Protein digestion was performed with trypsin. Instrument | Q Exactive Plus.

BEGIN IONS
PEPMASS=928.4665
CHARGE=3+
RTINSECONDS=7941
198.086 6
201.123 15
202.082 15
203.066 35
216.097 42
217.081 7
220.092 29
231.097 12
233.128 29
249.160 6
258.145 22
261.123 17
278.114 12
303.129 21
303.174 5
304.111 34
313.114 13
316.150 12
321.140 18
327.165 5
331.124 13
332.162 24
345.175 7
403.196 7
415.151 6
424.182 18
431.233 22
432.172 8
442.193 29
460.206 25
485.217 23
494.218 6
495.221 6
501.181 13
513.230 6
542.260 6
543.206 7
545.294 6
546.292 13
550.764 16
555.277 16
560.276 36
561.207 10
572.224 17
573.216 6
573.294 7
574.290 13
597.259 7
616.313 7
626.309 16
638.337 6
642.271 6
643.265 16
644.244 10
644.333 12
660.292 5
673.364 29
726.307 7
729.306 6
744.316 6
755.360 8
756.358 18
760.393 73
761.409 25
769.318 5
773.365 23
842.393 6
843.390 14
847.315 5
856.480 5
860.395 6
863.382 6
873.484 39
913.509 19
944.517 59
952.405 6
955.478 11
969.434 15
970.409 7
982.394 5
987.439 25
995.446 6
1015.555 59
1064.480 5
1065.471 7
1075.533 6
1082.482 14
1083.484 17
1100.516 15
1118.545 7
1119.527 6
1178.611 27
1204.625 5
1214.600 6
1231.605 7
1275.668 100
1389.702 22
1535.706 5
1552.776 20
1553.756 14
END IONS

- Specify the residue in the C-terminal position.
  Arginine (R)

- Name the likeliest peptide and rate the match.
  1) QSVTENSGTTIIYNPYAALSIEQQR - 0.99

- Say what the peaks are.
  303.17 y2; 431.23 y3; 560.28 y4; 673.36 y5; 760.39 y6; 873.48 y7; 944.52 y8; 1015.56 y9; 1178.61 y10; 1275.67 y11; 638.34 y11^2; 1389.70 y12; 1552.78 y13; 216.10 b2; 1118.55 b11; 1231.61 b12; 542.26 y4-H2O; 198.09 b2-H2O; 642.27 b6-NH3; 729.31 b7-NH3; 987.44 b10-H2O; 1100.52 b11-H2O; 1214.60 b12-NH3; 313.11 internal-ENS-H2O; 331.12 internal-ENS; 332.16 internal-PYA; 403.20 internal-PYAA; 432.17 internal-TENS
Probably mixed in: SGLSDLAESLTNDTETNS (2+, m/z 927.42): 220.09 y2; 258.15 b3; 321.14 y3; 345.18 b4; 460.21 b5; 773.37 b8; 860.40 b9